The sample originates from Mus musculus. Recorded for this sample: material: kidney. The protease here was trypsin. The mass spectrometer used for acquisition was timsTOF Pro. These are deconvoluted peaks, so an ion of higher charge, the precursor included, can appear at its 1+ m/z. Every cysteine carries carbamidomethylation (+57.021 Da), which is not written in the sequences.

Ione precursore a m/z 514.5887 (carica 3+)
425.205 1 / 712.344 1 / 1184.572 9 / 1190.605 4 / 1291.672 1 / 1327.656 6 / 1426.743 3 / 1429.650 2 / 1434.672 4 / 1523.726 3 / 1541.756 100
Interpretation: DVHLIDHCK[hydroxyisobutyryl]YR - 0.40 / anything else - 0.60
Neutral mass: 1540.744 Da
Peak annotations:
425.205 1 [y5++] / 712.344 1 [y4] / 1184.572 9 [?] / 1190.605 4 [y8] / 1291.672 1 [?] / 1327.656 6 [y9] / 1426.743 3 [?] / 1429.650 2 [?] / 1434.672 4 [?] / 1523.726 3 [?] / 1541.756 100 [precursor]